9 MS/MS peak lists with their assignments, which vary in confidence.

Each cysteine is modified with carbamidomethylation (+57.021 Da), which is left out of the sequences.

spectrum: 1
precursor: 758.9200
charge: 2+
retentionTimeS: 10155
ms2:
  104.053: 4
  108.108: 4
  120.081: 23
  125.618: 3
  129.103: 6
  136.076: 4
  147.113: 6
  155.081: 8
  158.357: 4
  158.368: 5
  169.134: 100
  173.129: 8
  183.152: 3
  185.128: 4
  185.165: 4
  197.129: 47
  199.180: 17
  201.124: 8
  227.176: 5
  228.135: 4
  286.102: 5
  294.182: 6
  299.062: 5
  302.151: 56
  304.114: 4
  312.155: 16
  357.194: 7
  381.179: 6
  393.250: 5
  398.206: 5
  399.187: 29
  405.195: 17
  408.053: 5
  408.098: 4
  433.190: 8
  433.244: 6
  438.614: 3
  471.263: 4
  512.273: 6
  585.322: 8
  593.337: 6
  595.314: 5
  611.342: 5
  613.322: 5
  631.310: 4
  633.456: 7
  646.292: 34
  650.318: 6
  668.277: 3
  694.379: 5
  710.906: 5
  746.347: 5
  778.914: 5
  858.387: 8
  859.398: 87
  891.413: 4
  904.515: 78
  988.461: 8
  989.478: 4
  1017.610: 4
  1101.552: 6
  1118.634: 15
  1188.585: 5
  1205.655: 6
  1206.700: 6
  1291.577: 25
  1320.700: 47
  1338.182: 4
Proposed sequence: PVN[Deamidated]STIPITAEVFK
Probability correct: 99%
Protein's organism: Homo sapiens
Annotation:
  147.113 y1+
  294.182 y2+
  393.250 y3+
  593.337 y5+
  694.379 y6+
  904.515 y8+
  1017.610 y9+
  1118.634 y10+
  1205.655 y11+
  1320.700 y12+
  197.129 b2+
  312.155 b3+
  399.187 b4+
  613.322 b6+
  129.103 y1-H2O+
  381.179 b4-H2O+
  595.314 b6-H2O+
  169.134 a2+
  585.322 a6+
  286.102 internal N[Deamidated]ST-H2O
  304.114 internal N[Deamidated]ST
  512.273 internal PITAE
  611.342 internal PITAEV
  120.081 immonium F

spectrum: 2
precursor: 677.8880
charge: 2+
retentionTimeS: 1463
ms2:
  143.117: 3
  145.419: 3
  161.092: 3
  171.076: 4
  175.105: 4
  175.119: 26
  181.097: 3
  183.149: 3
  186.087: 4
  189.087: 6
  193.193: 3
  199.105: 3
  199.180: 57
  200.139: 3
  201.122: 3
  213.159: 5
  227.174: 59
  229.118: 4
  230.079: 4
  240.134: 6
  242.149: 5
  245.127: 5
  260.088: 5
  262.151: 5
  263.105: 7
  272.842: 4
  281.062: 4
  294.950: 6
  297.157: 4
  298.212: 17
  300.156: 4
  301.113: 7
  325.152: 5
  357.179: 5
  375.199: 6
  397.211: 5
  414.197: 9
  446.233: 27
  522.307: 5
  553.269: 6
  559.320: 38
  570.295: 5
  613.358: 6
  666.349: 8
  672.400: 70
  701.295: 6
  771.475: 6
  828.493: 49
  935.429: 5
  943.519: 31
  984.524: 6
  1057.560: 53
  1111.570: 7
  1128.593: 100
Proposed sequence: ILANDGVLLAAER
Probability correct: 99%
Protein's organism: Homo sapiens
Annotation:
  175.119 y1+
  375.199 y3+
  446.233 y4+
  559.320 y5+
  672.400 y6+
  771.475 y7+
  828.493 y8+
  943.519 y9+
  1057.560 y10+
  1128.593 y11+
  227.174 b2+
  298.212 b3+
  1111.570 y11-NH3+
  666.349 b7-NH3+
  199.180 a2+
  186.087 internal AN
  213.159 internal VL
  301.113 internal AND
  414.197 internal LAND

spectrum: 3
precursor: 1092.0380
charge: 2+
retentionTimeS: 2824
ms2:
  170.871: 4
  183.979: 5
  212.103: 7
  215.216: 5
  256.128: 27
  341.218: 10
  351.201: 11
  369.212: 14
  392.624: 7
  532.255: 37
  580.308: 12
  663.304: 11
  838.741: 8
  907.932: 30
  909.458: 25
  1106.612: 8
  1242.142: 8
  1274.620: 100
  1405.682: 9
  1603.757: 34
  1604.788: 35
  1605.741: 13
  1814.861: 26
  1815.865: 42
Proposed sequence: PGTLPNPTMPGSSAVLMPMER
Probability correct: 90%
Protein's organism: Homo sapiens
Annotation:
  532.255 y4+
  663.304 y5+
  1274.620 y12+
  1603.757 y15+
  1814.861 y17+
  907.932 y17++
  256.128 b3+
  369.212 b4+
  580.308 b6+
  909.458 b9+
  351.201 b4-H2O+
  341.218 a4+
  212.103 internal PN
  1815.865 y17+ isotope

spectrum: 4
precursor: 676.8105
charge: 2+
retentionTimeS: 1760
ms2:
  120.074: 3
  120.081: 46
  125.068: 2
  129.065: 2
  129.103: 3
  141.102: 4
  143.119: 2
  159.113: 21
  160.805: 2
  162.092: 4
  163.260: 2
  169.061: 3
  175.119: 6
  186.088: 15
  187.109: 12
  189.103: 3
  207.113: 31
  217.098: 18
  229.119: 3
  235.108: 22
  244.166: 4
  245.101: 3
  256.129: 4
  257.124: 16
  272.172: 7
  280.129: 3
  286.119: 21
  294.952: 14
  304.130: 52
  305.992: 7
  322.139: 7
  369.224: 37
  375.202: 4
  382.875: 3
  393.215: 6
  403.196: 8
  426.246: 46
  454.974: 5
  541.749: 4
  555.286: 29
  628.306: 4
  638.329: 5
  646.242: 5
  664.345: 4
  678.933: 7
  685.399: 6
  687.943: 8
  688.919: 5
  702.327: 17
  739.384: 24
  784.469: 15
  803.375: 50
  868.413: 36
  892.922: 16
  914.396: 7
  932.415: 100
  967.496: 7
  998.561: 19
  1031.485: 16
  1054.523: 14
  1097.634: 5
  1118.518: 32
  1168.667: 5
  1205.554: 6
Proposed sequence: FSSVETM[Oxidation]EGPPR
Probability correct: 99%
Protein's organism: Homo sapiens
Annotation:
  175.119 y1+
  272.172 y2+
  369.224 y3+
  426.246 y4+
  555.286 y5+
  702.327 y6+
  803.375 y7+
  932.415 y8+
  1031.485 y9+
  1118.518 y10+
  1205.554 y11+
  235.108 b2+
  322.139 b3+
  638.329 y6-CH4SO+
  868.413 y8-CH4SO+
  914.396 y8-H2O+
  1054.523 y10-CH4SO+
  217.098 b2-H2O+
  304.130 b3-H2O+
  403.196 b4-H2O+
  207.113 a2+
  159.113 internal SV-CO
  187.109 internal SV
  229.119 internal VE
  120.081 immonium F

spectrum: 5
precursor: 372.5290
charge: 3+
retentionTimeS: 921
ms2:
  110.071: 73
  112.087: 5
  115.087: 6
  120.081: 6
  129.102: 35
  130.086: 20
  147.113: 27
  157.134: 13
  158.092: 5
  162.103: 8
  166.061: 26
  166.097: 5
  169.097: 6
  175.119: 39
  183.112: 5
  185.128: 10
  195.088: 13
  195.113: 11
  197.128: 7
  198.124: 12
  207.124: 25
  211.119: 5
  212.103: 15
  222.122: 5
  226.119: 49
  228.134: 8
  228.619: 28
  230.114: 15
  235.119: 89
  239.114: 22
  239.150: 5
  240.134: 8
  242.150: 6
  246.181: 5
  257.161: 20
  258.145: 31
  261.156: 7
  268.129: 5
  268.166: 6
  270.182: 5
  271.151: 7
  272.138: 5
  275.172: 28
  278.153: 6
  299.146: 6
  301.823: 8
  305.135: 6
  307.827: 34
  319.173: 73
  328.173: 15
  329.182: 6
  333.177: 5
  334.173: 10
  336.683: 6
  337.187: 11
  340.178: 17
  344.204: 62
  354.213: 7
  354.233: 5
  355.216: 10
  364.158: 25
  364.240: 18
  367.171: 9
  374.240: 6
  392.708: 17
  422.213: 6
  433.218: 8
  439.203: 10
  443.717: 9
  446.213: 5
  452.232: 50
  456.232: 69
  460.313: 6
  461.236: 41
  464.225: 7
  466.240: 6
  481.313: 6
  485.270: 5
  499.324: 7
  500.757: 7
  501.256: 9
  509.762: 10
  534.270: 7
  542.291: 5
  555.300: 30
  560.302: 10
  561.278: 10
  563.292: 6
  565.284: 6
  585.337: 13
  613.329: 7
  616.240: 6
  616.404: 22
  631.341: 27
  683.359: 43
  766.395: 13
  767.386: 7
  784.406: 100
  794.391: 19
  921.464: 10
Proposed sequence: PPHTQVHGSR
Probability correct: 99%
Protein's organism: Homo sapiens
Annotation:
  175.119 y1+
  319.173 y3+
  456.232 y4+
  228.619 y4++
  555.300 y5+
  278.153 y5++
  683.359 y6+
  784.406 y7+
  392.708 y7++
  921.464 y8+
  461.236 y8++
  307.827 y8+++
  509.762 y9++
  340.178 y9+++
  195.113 b2+
  433.218 b4+
  561.278 b5+
  158.092 y1-NH3+
  439.203 y4-NH3+
  333.177 y6-H2O++
  766.395 y7-H2O+
  767.386 y7-NH3+
  452.232 y8-H2O++
  500.757 y9-H2O++
  272.138 b5-H2O++
  329.182 internal TQV
  367.171 internal HTQ
  422.213 internal QVHG
  464.225 internal PHTQ
  466.240 internal HTQV
  563.292 internal PHTQV
  110.071 immonium H
  112.087 immonium R-NH3
  501.256 y9-H2O++ isotope

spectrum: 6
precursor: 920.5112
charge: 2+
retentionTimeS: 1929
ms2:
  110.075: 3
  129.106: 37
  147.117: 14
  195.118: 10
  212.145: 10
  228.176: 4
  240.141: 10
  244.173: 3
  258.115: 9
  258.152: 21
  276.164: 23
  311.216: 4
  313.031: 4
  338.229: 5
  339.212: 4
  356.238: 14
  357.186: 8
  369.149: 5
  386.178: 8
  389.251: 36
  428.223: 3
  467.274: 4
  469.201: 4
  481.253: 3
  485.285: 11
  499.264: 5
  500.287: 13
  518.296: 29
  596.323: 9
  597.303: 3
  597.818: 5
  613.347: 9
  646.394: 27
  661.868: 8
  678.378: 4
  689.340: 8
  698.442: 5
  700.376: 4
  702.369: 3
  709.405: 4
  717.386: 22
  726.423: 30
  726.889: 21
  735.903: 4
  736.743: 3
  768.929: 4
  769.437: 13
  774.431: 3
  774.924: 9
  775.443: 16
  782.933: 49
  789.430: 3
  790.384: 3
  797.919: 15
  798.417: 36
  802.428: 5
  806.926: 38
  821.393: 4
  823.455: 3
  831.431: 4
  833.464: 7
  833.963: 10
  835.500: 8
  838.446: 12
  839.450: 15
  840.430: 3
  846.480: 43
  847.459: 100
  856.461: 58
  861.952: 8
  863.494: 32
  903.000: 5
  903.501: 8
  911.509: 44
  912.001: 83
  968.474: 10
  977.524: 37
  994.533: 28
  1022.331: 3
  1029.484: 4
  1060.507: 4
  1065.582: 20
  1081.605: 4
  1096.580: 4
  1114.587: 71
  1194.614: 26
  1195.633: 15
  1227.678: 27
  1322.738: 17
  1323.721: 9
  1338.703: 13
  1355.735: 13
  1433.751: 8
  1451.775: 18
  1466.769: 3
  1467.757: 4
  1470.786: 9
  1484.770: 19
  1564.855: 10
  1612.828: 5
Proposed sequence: KRAQ[Deamidated]QLEQILNQLEK
Probability correct: 95%
Annotation:
  1114.587 y9+
  1227.678 y10+
  1355.735 y11+
  678.378 y11++
  1484.770 y12+
  856.461 y14++
  356.238 b3+
  485.285 b4+
  613.347 b5+
  726.423 b6+
  1323.721 b11+
  1451.775 b12+
  1564.855 b13+
  782.933 b13++
  847.459 b14++
  1096.580 y9-H2O+
  1338.703 y11-NH3+
  1466.769 y12-H2O+
  1467.757 y12-NH3+
  338.229 b3-H2O+
  339.212 b3-NH3+
  467.274 b4-H2O+
  596.323 b5-NH3+
  709.405 b6-NH3+
  838.446 b7-NH3+
  1433.751 b12-H2O+
  717.386 b12-H2O++
  774.431 b13-NH3++
  911.509 p-H2O++
  912.001 p-NH3++
  357.186 internal RAQ[Deamidated]

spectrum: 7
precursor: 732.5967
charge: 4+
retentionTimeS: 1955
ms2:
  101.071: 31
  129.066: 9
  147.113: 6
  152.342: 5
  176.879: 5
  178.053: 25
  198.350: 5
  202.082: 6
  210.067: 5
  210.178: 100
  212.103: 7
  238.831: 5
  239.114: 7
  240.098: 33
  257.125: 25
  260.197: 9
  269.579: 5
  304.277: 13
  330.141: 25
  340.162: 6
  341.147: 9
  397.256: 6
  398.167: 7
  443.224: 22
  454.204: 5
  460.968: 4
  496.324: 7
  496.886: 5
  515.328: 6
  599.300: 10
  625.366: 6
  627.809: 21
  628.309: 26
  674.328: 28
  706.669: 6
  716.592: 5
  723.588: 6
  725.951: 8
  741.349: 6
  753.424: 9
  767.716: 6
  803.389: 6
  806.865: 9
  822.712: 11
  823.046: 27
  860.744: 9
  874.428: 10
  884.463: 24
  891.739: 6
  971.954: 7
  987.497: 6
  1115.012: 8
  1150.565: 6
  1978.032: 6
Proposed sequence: QGASKN[Deamidated]SQLGQSKDQDGPSEMQEVHLK
Probability correct: 35%
Alternatives: QGASKNSQ[Deamidated]LGQSKDQDGPSEMQEVHLK, 20%; QGASKNSQLGQ[Deamidated]SKDQDGPSEMQEVHLK, 20%; QGASKNSQLGQSKDQDGPSEMQEVHLK with an M+1 precursor, 10%
Protein's organism: Homo sapiens
Annotation (best match):
  147.113 y1+
  260.197 y2+
  397.256 y3+
  496.324 y4+
  625.366 y5+
  753.424 y6+
  884.463 y7+
  599.300 y10++
  627.809 y11++
  806.865 y14++
  257.125 b3+
  239.114 b3-H2O+
  240.098 b3-NH3+
  101.071 a1+
  398.167 internal QDGP
  628.309 y11++ isotope

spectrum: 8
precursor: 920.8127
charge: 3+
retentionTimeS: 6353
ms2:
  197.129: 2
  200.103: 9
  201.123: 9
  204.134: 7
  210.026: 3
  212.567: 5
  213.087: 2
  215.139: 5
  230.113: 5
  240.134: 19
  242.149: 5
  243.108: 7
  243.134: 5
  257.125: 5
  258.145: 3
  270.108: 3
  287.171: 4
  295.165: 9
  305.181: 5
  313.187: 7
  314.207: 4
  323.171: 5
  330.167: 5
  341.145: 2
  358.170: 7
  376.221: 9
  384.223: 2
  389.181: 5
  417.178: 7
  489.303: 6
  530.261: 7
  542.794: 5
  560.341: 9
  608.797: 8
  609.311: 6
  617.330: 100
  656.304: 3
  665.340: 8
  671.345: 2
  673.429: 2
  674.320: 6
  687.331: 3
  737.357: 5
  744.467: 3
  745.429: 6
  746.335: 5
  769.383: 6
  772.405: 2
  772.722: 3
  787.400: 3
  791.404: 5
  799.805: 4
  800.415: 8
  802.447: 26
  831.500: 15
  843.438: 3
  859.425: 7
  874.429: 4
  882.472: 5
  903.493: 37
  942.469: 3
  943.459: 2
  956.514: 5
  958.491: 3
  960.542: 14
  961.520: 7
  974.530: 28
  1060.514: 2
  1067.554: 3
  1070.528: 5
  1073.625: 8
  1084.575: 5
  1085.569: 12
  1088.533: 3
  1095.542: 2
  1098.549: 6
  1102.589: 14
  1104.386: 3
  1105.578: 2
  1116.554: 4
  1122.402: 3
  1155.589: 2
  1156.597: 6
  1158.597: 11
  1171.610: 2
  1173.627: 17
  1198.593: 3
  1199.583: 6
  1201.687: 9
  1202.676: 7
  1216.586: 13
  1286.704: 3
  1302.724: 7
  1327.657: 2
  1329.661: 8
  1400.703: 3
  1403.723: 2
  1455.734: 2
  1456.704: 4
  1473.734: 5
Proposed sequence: ASVPDGFLSELTQQLAQATGKPPQYI with an M+1 precursor
Probability correct: 90%
Protein's organism: Homo sapiens
Annotation:
  295.165 y2+
  617.330 y5+
  745.429 y6+
  802.447 y7+
  903.493 y8+
  974.530 y9+
  1102.589 y10+
  1173.627 y11+
  1286.704 y12+
  258.145 b3+
  674.320 b7+
  787.400 b8+
  874.429 b9+
  1116.554 b11+
  1473.734 b14+
  956.514 y9-H2O+
  1084.575 y10-H2O+
  1085.569 y10-NH3+
  542.794 y10-H2O++
  1156.597 y11-NH3+
  240.134 b3-H2O+
  656.304 b7-H2O+
  769.383 b8-H2O+
  1098.549 b11-H2O+
  1199.583 b12-H2O+
  1327.657 b13-H2O+
  1456.704 b14-NH3+
  197.129 internal VP
  200.103 internal AQ
  201.123 internal LS
  213.087 internal PD
  215.139 internal LT
  230.113 internal TQ
  242.149 internal QL
  243.134 internal EL
  257.125 internal QQ
  270.108 internal PDG
  287.171 internal TGK
  313.187 internal QLA
  323.171 internal PPQ
  330.167 internal LSE
  358.170 internal TQQ
  384.223 internal LAQA
  389.181 internal PQY
  417.178 internal PDGF
  530.261 internal PDGFL

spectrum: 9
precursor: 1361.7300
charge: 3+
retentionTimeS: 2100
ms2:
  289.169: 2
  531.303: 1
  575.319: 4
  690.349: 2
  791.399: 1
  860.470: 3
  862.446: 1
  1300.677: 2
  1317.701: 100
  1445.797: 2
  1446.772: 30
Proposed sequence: NTAYTNVLLLRQLFAQAEKWYLKLQTDISELENR with an M+1 precursor
Probability correct: 20%
Alternatives: NTAYTN[Deamidated]VLLLRQLFAQAEKWYLKLQTDISELENR, 10%; NTAYTNVLLLRQ[Deamidated]LFAQAEKWYLKLQTDISELENR, 10%; N[Deamidated]TAYTNVLLLRQLFAQAEKWYLKLQTDISELENR, 5%
Annotation (best match): none

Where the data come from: Sample source (organism): Homo sapiens. Fragmentation = HCD.